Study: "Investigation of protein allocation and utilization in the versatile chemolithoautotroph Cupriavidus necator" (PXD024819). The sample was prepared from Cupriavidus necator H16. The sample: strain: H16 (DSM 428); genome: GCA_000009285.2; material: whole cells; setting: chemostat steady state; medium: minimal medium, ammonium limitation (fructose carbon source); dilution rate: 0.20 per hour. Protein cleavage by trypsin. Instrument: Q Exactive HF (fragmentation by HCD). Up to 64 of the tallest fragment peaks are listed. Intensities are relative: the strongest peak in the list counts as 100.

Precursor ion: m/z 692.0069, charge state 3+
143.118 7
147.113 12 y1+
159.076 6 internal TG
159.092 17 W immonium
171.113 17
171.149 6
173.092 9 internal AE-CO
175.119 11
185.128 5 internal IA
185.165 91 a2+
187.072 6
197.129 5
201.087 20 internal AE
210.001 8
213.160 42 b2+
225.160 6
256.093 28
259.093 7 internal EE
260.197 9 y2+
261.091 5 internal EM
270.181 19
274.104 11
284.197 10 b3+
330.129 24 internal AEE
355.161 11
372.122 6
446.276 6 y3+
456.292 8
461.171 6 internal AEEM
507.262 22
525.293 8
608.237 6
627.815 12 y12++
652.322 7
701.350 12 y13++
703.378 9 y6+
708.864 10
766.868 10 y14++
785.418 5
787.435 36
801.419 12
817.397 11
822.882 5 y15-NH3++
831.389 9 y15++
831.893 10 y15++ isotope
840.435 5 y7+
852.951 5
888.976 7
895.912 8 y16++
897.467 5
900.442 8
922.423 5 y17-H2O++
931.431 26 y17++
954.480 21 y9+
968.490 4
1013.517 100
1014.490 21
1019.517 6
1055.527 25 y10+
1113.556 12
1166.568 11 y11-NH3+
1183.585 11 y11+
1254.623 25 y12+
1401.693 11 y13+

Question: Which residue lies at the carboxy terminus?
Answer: It is lysine (K).

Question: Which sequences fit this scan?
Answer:
#1 VIAEEMFAQTGGHGAEWLK (very high, 99%)

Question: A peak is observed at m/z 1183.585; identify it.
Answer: What appears at m/z 1183.585 is y11+, namely the last 11 residues (QTGGHGAEWLK), charge 1+.